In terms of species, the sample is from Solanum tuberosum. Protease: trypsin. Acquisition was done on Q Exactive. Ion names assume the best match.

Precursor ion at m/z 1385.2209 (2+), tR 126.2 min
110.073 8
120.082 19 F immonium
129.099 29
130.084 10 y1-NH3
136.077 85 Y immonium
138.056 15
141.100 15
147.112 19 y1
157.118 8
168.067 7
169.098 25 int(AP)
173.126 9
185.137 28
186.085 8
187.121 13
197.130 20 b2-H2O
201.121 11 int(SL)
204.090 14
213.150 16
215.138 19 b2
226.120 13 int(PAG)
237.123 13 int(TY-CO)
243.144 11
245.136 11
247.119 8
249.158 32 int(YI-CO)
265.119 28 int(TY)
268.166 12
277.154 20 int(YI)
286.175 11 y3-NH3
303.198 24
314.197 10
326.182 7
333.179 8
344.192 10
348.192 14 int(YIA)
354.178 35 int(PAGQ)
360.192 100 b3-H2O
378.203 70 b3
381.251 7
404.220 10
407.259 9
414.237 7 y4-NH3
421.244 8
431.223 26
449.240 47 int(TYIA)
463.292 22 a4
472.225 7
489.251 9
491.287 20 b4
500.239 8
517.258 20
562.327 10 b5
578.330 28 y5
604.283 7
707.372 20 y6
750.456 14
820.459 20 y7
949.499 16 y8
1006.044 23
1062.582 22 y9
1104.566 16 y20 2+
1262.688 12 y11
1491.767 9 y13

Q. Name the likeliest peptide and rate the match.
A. ITYIAPAGQYSLNDTVLELEFQGVK
Reliability: 99%
Alternatives: none

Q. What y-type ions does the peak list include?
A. y1, y5, y6, y7, y8, y9, y11, y13 and y20.